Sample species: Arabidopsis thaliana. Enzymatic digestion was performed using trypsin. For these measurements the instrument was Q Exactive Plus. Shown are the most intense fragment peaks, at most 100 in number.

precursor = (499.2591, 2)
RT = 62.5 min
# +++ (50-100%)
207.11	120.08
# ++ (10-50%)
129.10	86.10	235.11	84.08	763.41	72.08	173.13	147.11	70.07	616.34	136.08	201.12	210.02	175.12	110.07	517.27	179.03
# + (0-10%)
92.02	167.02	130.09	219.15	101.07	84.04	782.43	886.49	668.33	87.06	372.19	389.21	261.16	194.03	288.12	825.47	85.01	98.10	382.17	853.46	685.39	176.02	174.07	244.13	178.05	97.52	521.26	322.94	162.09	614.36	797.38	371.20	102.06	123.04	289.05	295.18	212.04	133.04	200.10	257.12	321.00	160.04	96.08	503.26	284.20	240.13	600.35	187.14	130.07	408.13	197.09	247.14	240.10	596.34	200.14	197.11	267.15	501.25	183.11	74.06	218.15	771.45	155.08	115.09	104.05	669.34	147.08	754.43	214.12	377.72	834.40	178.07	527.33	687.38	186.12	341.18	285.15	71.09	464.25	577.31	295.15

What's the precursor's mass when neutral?
Take the m/z, subtract 1.00728, multiply what remains by 2, and you get 996.504 Da.

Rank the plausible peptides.
SFFVQQNK (very high, 99%)

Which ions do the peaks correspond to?
V immonium	72.08
Q-NH3 immonium	84.04
K-NH3 immonium	84.08
N immonium	87.06
Q immonium	101.07
F immonium	120.08
y(1)-H2O	129.10
y(1)-NH3	130.09
y(1)	147.11
a(2)	207.11
b(2)	235.11
y(2)-NH3	244.13
y(2)	261.16
y(3)-H2O	371.20
y(3)-NH3	372.19
b(3)	382.17
y(3)	389.21
FVQQ internal	503.26
y(4)	517.27
y(5)	616.34
y(6)	763.41

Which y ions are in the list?
y1, y2, y3, y4, y5 and y6.

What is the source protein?
Large ribosomal subunit protein bL32c (rpl32, P61847), residues 45 to 52.

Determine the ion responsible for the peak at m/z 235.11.
At m/z 235.11: b(2), corresponding to the first 2 residues (SF), charge 1+.